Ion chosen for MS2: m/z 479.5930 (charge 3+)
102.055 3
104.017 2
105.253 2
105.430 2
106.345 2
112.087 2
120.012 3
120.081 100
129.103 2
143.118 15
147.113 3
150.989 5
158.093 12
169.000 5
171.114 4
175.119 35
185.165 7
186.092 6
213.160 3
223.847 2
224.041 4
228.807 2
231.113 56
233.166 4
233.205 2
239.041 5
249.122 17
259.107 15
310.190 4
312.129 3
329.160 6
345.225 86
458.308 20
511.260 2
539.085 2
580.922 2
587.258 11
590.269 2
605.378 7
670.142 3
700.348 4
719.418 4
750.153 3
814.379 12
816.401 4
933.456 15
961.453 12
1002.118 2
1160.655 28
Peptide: EFGDRINFIGIR 0.99
Calculated mass: 1435.7572 Da; Mass error: -0.0 ppm; Intensity explained: 71%; Bonds covered: 6 of 11; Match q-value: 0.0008; Order not shown by the fragments: E1-F2, G3-I6, G10-I11
Fragment annotation: 175.119 is y1, 345.225 is y3, 458.308 is y4, 605.378 is y5, 719.418 is y6, 1160.655 is y10, 158.093 is y1-NH3, 259.107 is b2-H2O, 587.258 is b5-H2O, 700.348 is b6-H2O, 814.379 is b7-H2O, 961.453 is b8-H2O, 102.055 is a1, 249.122 is a2, 143.118 is IG-CO internal, 171.114 is IG internal, 329.160 is GDR internal, 112.087 is immonium R-NH3, 120.081 is immonium F

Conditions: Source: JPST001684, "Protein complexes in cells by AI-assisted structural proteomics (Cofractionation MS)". Sample species: Bacillus subtilis subsp. subtilis str. 168. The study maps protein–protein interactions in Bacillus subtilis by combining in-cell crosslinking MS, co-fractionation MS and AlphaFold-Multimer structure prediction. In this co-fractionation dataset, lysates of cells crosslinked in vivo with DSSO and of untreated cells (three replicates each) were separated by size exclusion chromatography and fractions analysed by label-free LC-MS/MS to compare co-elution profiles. The sample: strain: 168. The peptides result from digestion with trypsin. Instrument: Q Exactive.